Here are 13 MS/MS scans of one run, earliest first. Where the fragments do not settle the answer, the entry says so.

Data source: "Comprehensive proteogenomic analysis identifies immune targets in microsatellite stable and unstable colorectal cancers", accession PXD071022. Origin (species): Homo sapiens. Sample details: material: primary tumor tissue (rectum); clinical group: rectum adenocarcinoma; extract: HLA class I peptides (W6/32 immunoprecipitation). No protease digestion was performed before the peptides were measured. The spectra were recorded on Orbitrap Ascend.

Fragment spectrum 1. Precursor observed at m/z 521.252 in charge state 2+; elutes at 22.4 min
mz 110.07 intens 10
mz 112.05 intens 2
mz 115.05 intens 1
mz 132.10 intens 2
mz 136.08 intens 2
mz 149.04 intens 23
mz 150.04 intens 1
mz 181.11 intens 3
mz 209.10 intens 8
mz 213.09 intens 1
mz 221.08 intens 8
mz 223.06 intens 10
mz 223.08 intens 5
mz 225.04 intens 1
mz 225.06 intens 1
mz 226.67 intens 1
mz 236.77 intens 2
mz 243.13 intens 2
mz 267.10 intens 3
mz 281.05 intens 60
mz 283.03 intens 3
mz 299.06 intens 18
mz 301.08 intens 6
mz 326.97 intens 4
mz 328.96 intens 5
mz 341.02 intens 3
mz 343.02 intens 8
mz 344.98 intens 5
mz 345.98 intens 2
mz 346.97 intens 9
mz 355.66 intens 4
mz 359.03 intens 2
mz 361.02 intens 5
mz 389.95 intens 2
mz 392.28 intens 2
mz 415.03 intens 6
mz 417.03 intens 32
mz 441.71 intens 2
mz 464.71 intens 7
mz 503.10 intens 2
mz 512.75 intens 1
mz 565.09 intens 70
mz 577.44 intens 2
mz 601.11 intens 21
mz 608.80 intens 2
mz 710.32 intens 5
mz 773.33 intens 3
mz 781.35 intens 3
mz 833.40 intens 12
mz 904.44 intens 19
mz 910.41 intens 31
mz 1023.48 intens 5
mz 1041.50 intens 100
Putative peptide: HASREEAEL (confidence 0.85)
Cleavages seen: 5 of 8 | Taxon: Homo sapiens | Neutral mass: 1040.489 Da
Ions assigned:
110.07 → immonium H
132.10 → y1
181.11 → a2
209.10 → b2
243.13 → y2-H2O
355.66 → b6++
512.75 → parent-NH3++
710.32 → b6
781.35 → b7
833.40 → y7
904.44 → y8
910.41 → b8
1041.50 → parent

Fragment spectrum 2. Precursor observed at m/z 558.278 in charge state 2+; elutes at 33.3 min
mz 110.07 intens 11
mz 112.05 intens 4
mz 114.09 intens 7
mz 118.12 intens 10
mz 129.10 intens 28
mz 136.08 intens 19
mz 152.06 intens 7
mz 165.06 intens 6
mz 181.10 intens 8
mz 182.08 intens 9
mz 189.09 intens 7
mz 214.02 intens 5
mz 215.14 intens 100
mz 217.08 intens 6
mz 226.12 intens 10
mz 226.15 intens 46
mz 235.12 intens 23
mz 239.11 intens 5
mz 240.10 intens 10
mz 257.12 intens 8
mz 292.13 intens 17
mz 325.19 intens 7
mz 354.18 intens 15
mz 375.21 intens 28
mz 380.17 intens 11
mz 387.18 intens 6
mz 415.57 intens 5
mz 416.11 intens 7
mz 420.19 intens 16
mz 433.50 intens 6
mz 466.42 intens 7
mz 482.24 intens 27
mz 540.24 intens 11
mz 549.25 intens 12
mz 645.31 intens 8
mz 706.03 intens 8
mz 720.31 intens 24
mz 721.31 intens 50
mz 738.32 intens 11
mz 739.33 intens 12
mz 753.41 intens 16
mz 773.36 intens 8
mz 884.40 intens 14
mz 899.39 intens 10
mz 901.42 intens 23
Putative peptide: YQQPQQQPV (confidence 0.90)
Cleavages seen: 5 of 8 | Taxon: Homo sapiens | Neutral mass: 1114.541 Da
Ions assigned:
136.08 → immonium Y
215.14 → y2
292.13 → b2
325.19 → y3-H2O
354.18 → int QQP
420.19 → b3
482.24 → int QQPQ
645.31 → b5
773.36 → b6
884.40 → b7-NH3
901.42 → b7

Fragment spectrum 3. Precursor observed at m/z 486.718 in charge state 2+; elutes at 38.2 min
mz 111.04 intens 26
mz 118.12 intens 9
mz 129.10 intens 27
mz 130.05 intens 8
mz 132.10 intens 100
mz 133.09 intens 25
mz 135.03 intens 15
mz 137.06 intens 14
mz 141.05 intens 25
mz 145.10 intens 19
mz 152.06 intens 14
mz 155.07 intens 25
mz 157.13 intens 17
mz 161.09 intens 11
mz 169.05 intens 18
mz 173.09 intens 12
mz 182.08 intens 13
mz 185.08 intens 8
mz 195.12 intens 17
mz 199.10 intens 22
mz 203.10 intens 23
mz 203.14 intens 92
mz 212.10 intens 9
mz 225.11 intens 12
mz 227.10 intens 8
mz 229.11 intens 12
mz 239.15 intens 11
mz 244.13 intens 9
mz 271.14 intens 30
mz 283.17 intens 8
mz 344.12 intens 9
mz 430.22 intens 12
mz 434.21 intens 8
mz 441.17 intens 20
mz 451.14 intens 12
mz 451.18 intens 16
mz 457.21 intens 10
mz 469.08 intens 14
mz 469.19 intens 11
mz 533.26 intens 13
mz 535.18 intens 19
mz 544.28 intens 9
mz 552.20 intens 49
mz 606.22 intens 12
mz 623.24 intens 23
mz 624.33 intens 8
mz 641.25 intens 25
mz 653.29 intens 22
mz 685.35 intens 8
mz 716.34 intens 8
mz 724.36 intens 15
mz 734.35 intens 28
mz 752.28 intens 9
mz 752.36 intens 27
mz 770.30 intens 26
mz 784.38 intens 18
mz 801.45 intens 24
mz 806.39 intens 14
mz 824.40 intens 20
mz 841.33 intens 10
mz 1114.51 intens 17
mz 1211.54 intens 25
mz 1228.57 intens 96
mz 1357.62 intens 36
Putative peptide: EPNNDAEAL (confidence 0.90)
Cleavages seen: 4 of 8 | Taxon: Homo sapiens | Neutral mass: 971.421 Da
Ions assigned:
132.10 → y1
203.14 → y2
227.10 → b2
344.12 → int NND
441.17 → int PNND
552.20 → b5-H2O
623.24 → b6-H2O
641.25 → b6
752.28 → b7-H2O
770.30 → b7
841.33 → b8

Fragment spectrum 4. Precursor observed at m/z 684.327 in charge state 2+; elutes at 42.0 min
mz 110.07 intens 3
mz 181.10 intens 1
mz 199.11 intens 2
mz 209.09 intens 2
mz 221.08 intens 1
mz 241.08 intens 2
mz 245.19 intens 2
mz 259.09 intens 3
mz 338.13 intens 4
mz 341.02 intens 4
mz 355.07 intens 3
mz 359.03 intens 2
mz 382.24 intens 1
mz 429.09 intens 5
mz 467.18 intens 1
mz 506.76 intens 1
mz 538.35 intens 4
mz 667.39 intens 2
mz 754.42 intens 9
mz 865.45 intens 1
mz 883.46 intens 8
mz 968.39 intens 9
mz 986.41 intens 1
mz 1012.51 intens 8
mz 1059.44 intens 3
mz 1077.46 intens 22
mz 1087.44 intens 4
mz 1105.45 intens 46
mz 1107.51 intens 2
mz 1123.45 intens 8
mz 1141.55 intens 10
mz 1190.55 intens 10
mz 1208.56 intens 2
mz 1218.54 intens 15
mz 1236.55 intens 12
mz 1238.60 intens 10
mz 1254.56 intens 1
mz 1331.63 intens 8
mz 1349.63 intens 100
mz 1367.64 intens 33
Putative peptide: EPEEESERHIL (confidence 0.99)
Cleavages seen: 10 of 10 | Taxon: Homo sapiens | Neutral mass: 1366.639 Da
Ions assigned:
110.07 → immonium H
199.11 → a2
209.09 → b2-H2O
241.08 → int EE-H2O
245.19 → y2
259.09 → int EE
338.13 → b3-H2O
382.24 → y3
467.18 → b4-H2O
506.76 → y8++
538.35 → y4
667.39 → y5
754.42 → y6
865.45 → y7-H2O
883.46 → y7
968.39 → b8-H2O
986.41 → b8
1012.51 → y8
1105.45 → b9-H2O
1141.55 → y9
1208.56 → a10
1218.54 → b10-H2O
1236.55 → b10
1238.60 → y10
1367.64 → parent

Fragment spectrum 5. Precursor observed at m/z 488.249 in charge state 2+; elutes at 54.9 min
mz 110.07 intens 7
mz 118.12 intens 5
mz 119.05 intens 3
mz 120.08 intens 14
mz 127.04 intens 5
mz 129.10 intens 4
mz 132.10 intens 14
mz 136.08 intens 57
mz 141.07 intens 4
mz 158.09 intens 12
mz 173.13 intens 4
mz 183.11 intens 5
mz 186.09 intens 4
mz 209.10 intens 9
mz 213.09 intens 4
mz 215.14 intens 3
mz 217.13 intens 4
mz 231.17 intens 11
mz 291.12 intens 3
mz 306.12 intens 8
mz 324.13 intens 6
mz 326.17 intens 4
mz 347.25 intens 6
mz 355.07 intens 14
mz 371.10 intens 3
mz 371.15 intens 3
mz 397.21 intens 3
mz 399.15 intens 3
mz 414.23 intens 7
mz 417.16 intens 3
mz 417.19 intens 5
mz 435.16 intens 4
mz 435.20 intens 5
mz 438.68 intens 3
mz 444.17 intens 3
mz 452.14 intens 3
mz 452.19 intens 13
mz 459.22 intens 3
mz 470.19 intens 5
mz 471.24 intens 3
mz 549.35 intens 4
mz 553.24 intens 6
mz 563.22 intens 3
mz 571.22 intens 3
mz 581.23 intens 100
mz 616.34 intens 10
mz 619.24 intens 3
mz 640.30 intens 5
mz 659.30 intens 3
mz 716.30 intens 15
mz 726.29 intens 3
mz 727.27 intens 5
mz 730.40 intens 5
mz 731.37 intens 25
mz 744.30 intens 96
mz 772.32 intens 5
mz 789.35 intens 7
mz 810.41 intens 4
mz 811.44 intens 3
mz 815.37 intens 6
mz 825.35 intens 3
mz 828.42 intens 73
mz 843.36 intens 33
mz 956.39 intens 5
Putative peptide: no confident match
Neutral mass: 974.483 Da

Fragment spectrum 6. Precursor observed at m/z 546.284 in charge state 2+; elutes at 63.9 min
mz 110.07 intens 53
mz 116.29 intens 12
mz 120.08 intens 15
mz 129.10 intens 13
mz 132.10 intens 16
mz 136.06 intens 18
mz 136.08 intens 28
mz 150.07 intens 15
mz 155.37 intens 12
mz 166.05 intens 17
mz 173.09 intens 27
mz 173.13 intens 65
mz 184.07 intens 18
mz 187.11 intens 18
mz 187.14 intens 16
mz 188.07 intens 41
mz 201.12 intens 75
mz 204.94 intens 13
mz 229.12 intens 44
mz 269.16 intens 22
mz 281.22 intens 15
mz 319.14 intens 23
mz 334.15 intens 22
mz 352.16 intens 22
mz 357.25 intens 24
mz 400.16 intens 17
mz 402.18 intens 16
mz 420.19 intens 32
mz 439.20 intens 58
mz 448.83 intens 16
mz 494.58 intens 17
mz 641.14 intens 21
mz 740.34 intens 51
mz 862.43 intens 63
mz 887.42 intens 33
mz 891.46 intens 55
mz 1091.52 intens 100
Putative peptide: unassigned
Neutral mass: 1090.553 Da

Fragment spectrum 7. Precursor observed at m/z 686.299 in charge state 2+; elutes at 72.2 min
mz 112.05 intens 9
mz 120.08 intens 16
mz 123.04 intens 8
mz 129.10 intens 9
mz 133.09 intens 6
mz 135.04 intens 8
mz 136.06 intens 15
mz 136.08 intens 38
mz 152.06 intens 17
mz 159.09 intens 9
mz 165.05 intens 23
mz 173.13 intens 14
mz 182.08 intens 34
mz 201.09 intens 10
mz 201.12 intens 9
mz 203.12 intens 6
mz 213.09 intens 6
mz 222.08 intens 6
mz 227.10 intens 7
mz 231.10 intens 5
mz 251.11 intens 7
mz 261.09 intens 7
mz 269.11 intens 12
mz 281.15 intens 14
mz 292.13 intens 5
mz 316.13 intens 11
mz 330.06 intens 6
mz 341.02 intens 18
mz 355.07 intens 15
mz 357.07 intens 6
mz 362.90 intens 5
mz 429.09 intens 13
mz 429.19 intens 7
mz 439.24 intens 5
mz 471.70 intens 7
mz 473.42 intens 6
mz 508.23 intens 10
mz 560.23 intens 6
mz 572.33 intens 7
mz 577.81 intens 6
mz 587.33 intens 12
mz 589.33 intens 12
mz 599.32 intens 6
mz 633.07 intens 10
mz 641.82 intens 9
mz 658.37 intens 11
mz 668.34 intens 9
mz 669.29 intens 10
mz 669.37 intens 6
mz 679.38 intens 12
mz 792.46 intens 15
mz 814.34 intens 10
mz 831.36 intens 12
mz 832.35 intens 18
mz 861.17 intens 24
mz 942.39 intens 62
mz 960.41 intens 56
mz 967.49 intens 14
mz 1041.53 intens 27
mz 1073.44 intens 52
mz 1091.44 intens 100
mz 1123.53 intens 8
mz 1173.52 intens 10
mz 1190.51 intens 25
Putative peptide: ESDSIHYQMVY (confidence 0.95)
Cleavages seen: 5 of 10 | Taxon: Homo sapiens | Neutral mass: 1370.583 Da
Ions assigned:
136.08 → immonium Y
173.13 → int SI-CO
182.08 → y1
201.12 → int SI
281.15 → y2
292.13 → int YQ
429.19 → int HYQ
471.70 → b8-H2O++
560.23 → int HYQM
669.29 → b6
814.34 → b7-H2O
832.35 → b7
942.39 → b8-H2O
960.41 → b8
1073.44 → b9-H2O
1091.44 → b9
1190.51 → b10

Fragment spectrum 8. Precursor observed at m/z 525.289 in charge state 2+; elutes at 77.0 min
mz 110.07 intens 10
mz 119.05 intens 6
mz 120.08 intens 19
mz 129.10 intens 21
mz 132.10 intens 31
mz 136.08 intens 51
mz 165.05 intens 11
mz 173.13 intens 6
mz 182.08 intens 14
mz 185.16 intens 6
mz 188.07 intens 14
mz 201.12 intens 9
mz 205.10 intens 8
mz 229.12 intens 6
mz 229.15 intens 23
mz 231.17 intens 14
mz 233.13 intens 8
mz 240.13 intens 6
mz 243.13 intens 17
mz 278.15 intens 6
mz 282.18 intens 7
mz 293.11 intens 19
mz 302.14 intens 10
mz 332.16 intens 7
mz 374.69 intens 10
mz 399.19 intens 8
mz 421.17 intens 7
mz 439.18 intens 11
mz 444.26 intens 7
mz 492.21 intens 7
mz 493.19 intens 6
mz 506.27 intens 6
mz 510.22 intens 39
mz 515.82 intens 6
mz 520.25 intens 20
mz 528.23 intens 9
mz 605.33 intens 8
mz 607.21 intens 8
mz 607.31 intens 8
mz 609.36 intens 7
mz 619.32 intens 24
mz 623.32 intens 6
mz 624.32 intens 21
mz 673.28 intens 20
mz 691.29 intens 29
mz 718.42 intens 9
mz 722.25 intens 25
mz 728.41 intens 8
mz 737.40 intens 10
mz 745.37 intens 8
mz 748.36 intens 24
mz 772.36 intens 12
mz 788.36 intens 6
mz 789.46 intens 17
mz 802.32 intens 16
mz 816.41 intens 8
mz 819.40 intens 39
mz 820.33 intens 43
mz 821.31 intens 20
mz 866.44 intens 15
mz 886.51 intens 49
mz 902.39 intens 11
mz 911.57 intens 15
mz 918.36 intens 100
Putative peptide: YPALVVEKM (confidence 0.98)
Cleavages seen: 6 of 8 | Taxon: Homo sapiens | Neutral mass: 1048.563 Da
Ions assigned:
136.08 → immonium Y
233.13 → a2
278.15 → y2
332.16 → b3
506.27 → y4
605.33 → y5
718.42 → y6
789.46 → y7
886.51 → y8

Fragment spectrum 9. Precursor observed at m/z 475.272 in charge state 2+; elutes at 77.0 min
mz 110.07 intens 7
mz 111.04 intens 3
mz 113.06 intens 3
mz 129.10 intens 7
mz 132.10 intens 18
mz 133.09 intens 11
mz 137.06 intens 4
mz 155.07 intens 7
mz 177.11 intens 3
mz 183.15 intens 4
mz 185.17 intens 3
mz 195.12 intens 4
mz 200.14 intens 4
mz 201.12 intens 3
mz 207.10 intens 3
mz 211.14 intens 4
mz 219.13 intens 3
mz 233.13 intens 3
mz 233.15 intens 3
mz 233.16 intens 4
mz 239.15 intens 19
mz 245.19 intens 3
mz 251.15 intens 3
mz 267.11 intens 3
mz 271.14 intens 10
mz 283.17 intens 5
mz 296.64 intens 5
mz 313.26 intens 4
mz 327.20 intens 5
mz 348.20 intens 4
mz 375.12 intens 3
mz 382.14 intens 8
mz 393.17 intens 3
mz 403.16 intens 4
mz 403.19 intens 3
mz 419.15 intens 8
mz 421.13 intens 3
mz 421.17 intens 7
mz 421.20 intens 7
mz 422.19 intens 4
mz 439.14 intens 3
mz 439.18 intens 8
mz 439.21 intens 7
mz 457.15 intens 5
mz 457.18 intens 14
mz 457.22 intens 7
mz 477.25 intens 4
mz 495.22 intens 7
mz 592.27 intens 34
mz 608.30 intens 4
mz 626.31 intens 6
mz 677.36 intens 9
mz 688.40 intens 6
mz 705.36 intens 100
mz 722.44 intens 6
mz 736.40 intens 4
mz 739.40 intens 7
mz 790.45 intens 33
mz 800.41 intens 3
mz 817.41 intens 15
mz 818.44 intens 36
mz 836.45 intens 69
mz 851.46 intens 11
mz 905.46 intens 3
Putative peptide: IPLHEDLL (confidence 0.65); IPDEHLIL (confidence 0.15); LPEDHLLL (confidence 0.10)
The fragments do not clearly separate these candidates.
Neutral mass: 948.529 Da
Ions assigned (first sequence):
110.07 → immonium H
132.10 → y1
183.15 → a2
211.14 → b2
245.19 → y2
251.15 → int LH
267.11 → int HE
348.20 → int PLH
382.14 → int HED
477.25 → int PLHE
495.22 → int LHED
592.27 → int PLHED
608.30 → y5-H2O
626.31 → y5
677.36 → a6
705.36 → b6
739.40 → y6
790.45 → a7
818.44 → b7
836.45 → y7

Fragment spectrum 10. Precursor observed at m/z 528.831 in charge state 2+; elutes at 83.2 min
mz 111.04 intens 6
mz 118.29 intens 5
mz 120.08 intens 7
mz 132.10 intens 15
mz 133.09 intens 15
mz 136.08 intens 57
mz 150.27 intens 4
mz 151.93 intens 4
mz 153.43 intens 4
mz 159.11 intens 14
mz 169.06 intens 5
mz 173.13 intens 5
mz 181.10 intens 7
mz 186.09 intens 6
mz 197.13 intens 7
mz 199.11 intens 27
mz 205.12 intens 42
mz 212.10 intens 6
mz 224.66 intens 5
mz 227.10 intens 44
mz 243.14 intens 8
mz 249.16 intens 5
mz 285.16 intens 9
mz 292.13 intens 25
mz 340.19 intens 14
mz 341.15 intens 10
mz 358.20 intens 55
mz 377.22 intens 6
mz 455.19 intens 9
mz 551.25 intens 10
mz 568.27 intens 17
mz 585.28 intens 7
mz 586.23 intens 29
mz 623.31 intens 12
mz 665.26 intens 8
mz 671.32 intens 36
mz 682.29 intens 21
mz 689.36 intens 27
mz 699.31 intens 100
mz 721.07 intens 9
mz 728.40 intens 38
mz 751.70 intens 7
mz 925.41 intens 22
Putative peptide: unknown
Neutral mass: 1055.647 Da

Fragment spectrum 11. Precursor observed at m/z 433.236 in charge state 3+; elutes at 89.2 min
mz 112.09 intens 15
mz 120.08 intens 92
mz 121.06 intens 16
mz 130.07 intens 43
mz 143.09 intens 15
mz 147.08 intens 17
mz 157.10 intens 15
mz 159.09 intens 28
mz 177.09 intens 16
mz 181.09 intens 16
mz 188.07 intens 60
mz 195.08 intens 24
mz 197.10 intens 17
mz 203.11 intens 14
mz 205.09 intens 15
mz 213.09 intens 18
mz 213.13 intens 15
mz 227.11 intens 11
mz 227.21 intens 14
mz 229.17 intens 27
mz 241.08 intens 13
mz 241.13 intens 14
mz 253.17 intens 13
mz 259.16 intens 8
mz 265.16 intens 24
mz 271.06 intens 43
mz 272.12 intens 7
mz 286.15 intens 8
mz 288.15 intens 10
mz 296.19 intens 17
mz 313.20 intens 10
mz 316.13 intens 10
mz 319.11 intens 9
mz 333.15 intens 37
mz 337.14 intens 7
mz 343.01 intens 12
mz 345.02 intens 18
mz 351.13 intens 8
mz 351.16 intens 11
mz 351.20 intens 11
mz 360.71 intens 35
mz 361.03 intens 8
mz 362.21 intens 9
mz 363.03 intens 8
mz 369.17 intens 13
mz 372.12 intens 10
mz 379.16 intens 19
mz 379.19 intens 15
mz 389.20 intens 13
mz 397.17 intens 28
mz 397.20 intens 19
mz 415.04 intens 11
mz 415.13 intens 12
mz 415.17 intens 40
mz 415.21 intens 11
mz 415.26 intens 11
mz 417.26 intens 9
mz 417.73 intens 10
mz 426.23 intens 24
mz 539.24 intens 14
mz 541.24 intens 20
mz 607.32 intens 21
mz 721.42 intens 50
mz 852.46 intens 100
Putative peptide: not identified
Neutral mass: 1296.686 Da

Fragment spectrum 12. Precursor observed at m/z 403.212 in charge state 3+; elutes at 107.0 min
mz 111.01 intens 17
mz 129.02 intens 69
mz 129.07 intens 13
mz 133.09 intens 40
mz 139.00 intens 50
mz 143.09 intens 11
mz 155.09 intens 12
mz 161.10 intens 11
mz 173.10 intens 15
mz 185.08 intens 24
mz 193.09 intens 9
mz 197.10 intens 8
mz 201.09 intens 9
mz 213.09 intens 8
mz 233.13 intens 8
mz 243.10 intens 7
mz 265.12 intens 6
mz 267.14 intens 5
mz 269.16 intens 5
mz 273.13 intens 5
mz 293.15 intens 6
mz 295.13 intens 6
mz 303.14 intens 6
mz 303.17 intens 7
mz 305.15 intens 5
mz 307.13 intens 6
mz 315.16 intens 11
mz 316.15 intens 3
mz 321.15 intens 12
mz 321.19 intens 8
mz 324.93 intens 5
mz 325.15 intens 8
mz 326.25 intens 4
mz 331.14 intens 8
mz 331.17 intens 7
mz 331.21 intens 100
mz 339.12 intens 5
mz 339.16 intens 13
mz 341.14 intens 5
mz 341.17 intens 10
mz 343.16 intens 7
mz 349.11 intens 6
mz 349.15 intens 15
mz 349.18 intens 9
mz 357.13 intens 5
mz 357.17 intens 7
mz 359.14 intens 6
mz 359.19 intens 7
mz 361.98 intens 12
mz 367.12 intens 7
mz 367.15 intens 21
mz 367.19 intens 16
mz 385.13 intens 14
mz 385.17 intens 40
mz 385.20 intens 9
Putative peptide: unknown
Neutral mass: 1206.614 Da

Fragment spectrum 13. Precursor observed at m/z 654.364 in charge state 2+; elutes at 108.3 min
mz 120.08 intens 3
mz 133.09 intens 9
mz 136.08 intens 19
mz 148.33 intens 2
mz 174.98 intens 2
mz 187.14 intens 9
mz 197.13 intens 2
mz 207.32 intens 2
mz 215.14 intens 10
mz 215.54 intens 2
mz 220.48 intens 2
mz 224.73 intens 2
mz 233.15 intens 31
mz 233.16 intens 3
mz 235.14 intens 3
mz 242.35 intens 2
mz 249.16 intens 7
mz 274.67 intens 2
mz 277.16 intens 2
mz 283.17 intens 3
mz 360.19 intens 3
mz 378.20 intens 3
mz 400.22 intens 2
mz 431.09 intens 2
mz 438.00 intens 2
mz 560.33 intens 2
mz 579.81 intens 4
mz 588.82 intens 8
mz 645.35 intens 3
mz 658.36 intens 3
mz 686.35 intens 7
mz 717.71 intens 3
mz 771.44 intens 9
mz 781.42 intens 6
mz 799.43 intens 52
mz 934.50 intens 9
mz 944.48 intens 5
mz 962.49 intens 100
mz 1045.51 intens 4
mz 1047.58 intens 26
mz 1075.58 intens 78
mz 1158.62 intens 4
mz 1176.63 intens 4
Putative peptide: unknown
Neutral mass: 1306.713 Da